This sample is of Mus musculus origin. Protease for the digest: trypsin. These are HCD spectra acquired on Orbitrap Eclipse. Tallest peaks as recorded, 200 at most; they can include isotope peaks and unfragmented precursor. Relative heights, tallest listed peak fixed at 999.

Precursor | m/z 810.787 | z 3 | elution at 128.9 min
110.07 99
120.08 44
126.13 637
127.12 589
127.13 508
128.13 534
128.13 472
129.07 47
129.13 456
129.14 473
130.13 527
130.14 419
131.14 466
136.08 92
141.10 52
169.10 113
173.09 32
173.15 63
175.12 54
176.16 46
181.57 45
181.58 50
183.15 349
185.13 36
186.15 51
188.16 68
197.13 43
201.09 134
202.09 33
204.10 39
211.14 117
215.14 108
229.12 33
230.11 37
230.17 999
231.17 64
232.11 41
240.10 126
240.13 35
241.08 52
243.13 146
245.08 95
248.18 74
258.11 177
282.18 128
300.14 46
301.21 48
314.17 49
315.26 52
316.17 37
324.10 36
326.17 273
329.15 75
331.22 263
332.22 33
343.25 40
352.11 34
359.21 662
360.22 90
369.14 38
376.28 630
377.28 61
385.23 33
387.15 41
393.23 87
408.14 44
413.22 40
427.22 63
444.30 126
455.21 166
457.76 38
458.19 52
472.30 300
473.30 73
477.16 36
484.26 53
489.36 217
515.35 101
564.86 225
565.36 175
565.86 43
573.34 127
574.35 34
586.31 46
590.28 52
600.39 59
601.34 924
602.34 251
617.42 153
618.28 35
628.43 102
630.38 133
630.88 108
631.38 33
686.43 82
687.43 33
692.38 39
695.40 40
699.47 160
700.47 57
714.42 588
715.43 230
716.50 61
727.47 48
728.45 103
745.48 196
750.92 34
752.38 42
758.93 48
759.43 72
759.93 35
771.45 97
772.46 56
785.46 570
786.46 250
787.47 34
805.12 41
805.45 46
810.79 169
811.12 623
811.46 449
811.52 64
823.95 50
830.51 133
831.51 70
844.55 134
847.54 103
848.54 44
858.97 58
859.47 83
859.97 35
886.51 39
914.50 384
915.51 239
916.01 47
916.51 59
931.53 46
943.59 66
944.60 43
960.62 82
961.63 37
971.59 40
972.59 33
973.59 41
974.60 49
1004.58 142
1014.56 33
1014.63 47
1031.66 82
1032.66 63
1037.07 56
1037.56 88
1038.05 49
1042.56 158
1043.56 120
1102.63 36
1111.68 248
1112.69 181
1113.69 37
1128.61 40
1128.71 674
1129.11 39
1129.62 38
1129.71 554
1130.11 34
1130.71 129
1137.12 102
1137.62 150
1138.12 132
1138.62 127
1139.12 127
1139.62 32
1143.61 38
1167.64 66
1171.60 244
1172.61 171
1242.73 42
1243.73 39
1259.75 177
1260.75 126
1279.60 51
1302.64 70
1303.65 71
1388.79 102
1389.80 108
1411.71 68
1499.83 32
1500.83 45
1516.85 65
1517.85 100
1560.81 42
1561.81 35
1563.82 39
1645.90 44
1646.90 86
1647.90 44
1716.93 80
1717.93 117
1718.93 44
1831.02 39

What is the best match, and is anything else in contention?
(tmt)-EIEIAEQEMPALMALRK(tmt) [0.99]

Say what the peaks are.
| m/z | ion |
|---|---|
| 376.28 | y1 +K(tmt) |
| 716.50 | y4 +ALR |
| 847.54 | y5 +M |
| 960.62 | y6 +L |
| 1031.66 | y7 +A |
| 1128.71 | y8 +P |
| 564.86 | y8^2 |
| 1259.75 | y9 +M |
| 630.38 | y9^2 |
| 1388.79 | y10 +E |
| 1516.85 | y11 +Q |
| 758.93 | y11^2 |
| 1645.90 | y12 +E |
| 1716.93 | y13 +A |
| 858.97 | y13^2 |
| 359.21 | b1 +(tmt)-E |
| 472.30 | b2 +I |
| 601.34 | b3 +E |
| 714.42 | b4 +I |
| 785.46 | b5 +A |
| 914.50 | b6 +E |
| 1042.56 | b7 +Q |
| 1171.60 | b8 +E |
| 1302.64 | b9 +M |
| 515.35 | y2-17 |
| 628.43 | y3-17 |
| 699.47 | y4-17 |
| 830.51 | y5-17 |
| 943.59 | y6-17 |
| 1014.63 | y7-17 |
| 1111.68 | y8-17 |
| 1242.73 | y9-17 |
| 1499.83 | y11-17 |
| 331.22 | a1 |
| 444.30 | a2 |
| 573.34 | a3 |
| 686.43 | a4 |
| 886.51 | a6 |
| 1014.56 | a7 |
| 1143.61 | a8 |
| 805.12 | prec-17^3 |
| 810.79 | prec^3 |
| 141.10 | internal PA-28 |
| 169.10 | internal PA |
| 173.09 | internal AE-28 |
| 185.13 | internal IA |
| 201.09 | internal AE |
| 215.14 | internal IE-28 |
| 230.11 | internal EQ-28 |
| 240.10 | internal EQ-18 |
| 243.13 | internal IE |
| 258.11 | internal EQ |
| 282.18 | internal PAL |
| 300.14 | internal MPA |
| 314.17 | internal EIA |
| 316.17 | internal ALM |
| 329.15 | internal AEQ |
| 369.14 | internal EQE-18 |
| 387.15 | internal EQE |
| 413.22 | internal MPAL |
| 458.19 | internal AEQE |
| 484.26 | internal PALMA |
| 230.17 | tag ion |
| 126.13 | tag reporter |
| 127.12 | tag reporter |
| 127.13 | tag reporter |
| 128.13 | tag reporter |
| 128.13 | tag reporter |
| 129.13 | tag reporter |
| 129.14 | tag reporter |
| 130.13 | tag reporter |
| 130.14 | tag reporter |
| 131.14 | tag reporter |
| 202.09 | internal AE+i |
| 231.17 | tag ion+i |
| 332.22 | a1+i |
| 360.22 | b1+i |
| 377.28 | y1+i |
| 473.30 | b2+i |
| 565.36 | y8^2+i |
| 565.86 | y8^2+2i |
| 574.35 | a3+i |
| 602.34 | b3+i |
| 630.88 | y9^2+i |
| 631.38 | y9^2+2i |
| 687.43 | a4+i |
| 700.47 | y4-17+i |
| 715.43 | b4+i |
| 759.43 | y11^2+i |
| 759.93 | y11^2+2i |
| 786.46 | b5+i |
| 787.47 | b5+2i |
| 805.45 | prec-17^3+i |
| 831.51 | y5-17+i |
| 848.54 | y5+i |
| 859.47 | y13^2+i |
| 859.97 | y13^2+2i |
| 915.51 | b6+i |
| 916.51 | b6+2i |
| 944.60 | y6-17+i |
| 961.63 | y6+i |
| 1032.66 | y7+i |
| 1043.56 | b7+i |
| 1112.69 | y8-17+i |
| 1113.69 | y8-17+2i |
| 1129.71 | y8+i |
| 1130.71 | y8+2i |
| 1172.61 | b8+i |
| 1243.73 | y9-17+i |
| 1260.75 | y9+i |
| 1303.65 | b9+i |
| 1389.80 | y10+i |
| 1500.83 | y11-17+i |
| 1517.85 | y11+i |
| 1646.90 | y12+i |
| 1647.90 | y12+2i |
| 1717.93 | y13+i |
| 1718.93 | y13+2i |

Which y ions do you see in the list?
y1, y4, y5, y6, y7, y8, y9, y10, y11, y12 and y13.

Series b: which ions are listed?
b1, b2, b3, b4, b5, b6, b7, b8 and b9.

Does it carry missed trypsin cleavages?
The count is 1, after R16.